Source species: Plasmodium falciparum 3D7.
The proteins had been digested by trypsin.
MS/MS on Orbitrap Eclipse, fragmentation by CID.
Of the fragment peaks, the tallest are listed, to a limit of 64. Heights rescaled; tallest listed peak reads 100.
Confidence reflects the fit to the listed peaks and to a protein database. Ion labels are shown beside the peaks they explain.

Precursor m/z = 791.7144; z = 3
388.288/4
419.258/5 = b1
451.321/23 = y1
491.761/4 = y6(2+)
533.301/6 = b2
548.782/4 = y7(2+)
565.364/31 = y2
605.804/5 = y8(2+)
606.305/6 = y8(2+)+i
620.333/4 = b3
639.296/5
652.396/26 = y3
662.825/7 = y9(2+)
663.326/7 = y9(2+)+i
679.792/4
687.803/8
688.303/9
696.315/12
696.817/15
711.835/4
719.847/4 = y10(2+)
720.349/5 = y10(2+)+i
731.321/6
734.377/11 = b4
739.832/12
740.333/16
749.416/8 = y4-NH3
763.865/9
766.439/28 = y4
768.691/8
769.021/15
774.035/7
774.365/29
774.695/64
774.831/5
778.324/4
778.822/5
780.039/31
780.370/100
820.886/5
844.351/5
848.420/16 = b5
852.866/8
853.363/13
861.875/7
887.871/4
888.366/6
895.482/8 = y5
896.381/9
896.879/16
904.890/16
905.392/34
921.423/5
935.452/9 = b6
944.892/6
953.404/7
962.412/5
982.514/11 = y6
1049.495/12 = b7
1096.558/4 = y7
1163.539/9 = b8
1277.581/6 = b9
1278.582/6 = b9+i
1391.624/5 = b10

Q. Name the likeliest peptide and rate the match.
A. (+304.21)-NNSNNSNNNNSENSNK(+304.21) (confidence 99%)

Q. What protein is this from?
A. histidine--tRNA ligase (PF3D7_1445100, Q8IL22), residues 993 to 1008.